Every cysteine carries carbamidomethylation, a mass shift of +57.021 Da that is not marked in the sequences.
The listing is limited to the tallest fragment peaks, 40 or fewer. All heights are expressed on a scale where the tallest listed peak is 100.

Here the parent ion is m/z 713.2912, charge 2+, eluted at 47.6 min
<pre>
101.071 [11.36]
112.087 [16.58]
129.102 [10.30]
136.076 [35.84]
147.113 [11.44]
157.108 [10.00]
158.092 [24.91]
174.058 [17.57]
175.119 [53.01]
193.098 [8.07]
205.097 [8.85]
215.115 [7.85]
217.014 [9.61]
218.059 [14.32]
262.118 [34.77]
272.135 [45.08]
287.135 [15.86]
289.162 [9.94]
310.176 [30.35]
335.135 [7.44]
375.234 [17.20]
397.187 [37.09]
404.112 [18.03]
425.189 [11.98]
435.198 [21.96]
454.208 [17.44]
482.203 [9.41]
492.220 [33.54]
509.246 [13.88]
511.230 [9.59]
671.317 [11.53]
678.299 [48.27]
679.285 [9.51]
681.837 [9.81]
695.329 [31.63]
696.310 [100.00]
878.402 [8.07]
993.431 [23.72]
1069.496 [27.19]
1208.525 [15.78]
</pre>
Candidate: GCSQDDECVSLR (90%)
Modifications: only the fixed ones
Elemental formula: C53H88N18O24S2
Calculated mass: 1424.5660 Da
Bond coverage: 5 of 11
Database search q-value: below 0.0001
Protein match: Disks large-associated protein 1 (DLGAP1, O14490)
Position in protein: 501-512
Ions assigned:
- imm Q, 101.071
- imm R-NH3, 112.087
- y1-H2O, 157.108
- y1-NH3, 158.092
- y1, 175.119
- b2, 218.059
- y3, 375.234
- y7, 878.402
- y8, 993.431
- y10, 1208.525

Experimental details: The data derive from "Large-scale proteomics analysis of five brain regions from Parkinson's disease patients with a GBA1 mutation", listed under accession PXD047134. The sample was taken from Homo sapiens. Sample details: material: brain tissue; clinical group: idiopathic Parkinson's disease. Proteins were digested with trypsin. Acquisition details: instrument Q Exactive HF, fragmentation HCD.